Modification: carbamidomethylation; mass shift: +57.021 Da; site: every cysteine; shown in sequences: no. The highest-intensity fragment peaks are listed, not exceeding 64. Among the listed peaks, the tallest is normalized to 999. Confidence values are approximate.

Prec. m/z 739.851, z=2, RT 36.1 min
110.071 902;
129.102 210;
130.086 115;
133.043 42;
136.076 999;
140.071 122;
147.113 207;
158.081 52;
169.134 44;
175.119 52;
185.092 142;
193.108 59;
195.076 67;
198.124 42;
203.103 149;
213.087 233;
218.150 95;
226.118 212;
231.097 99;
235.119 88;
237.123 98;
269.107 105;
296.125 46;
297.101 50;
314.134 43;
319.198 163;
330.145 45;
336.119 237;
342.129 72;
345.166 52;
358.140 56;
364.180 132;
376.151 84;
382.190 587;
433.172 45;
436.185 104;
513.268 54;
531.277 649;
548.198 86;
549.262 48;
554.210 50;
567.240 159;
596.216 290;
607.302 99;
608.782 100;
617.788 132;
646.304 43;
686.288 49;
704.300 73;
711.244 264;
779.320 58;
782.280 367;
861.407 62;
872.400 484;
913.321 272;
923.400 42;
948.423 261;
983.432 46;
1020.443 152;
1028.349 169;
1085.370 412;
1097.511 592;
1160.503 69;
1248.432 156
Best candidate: LMHPQPEDPDTAK (high, 99%)
Molecular formula: C63H99N17O22S
Monoisotopic mass: 1477.6871 Da
Bond coverage: 8 of 12
Source protein: S-arrestin (SAG, P08168)
Neutral mass: 1477.687 Da
Peak assignments:
- immonium H, 110.07
- y1-H2O, 129.10
- y1-NH3, 130.09
- y1, 147.11
- internal-DP-CO, 185.09
- internal-PQ-CO, 198.12
- internal-DP, 213.09
- y2, 218.15
- internal-PQ, 226.12
- internal-HP, 235.12
- internal-MH, 269.11
- internal-PDT-H2O, 296.13
- internal-PDT, 314.13
- y3, 319.20
- internal-PED, 342.13
- b3-H2O, 364.18
- b3, 382.19
- y5-H2O, 513.27
- y5, 531.28
- y10(2+), 549.26
- internal-PEDPD, 554.21
- internal-PQPED, 567.24
- b5, 607.30
- y11-H2O(2+), 608.78
- y11(2+), 617.79
- y6, 646.30
- y8, 872.40
- b8, 948.42
- y9-NH3, 983.43
- y10, 1097.51
- b10, 1160.50

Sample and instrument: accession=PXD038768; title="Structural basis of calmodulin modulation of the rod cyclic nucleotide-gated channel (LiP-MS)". Species: Bos taurus. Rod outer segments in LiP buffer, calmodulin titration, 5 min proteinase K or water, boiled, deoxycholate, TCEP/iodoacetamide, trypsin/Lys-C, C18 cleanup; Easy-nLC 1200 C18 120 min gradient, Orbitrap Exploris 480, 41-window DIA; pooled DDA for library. Conditions of this sample: material: rod outer segment membranes. The enzyme used for digestion was trypsin. Instrument = Orbitrap Exploris 480; fragmentation = HCD.